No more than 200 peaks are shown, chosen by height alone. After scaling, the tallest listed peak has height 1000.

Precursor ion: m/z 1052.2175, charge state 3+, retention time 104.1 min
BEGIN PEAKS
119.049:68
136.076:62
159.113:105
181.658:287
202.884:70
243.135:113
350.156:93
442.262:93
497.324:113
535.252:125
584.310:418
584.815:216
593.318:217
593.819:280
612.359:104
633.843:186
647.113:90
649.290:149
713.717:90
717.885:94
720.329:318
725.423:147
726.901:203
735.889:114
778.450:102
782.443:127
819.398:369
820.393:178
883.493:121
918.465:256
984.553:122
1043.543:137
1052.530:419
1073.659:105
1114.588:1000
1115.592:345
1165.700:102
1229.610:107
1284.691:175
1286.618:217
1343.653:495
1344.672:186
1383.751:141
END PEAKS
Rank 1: RAVGIDLGTTNSVVSVLEGGDPVVVANSEGSR
Probability: 99%
Alternative assignments: none in contention
PTMs: none
Precursor mass error: +1.3 ppm
Intensity explained: 73%
Backbone bonds with an ion: 18 of 31
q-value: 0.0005
Protein: Chaperone protein DnaK (dnaK, P9WMJ9)
Protein positions: 3-34
Organism: Mycobacterium tuberculosis
Precursor neutral mass: 3153.631 Da
Termini: one end was not made by the enzyme
Order taken from the database: R1-I5, D6-L7, N11-S12, V16-E18, P22-V23, S28-R32
Fragment matches: int LE at 243.14, b9(2+) at 442.26, b5 at 497.32, y5 at 535.25, b12-H2O(2+) at 584.31, b12-H2O(2+) 13C at 584.82, b12(2+) at 593.32, b12(2+) 13C at 593.82, b13-H2O(2+) at 633.84, y6 at 649.29, y7 at 720.33, b7 at 725.42, b15-H2O(2+) at 726.90, b15(2+) at 735.89, b8 at 782.44, y8 at 819.40, b9 at 883.49, y9 at 918.47, b10 at 984.55, y11 at 1114.59, y11 13C at 1115.59, y12 at 1229.61, b13 at 1284.69, y13 at 1286.62, y14 at 1343.65, b14 at 1383.75

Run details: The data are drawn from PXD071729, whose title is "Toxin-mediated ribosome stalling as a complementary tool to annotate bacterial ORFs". Sample origin: Mycobacterium tuberculosis H37Rv. For digestion, trypsin was used. Acquisition was done on Orbitrap Eclipse.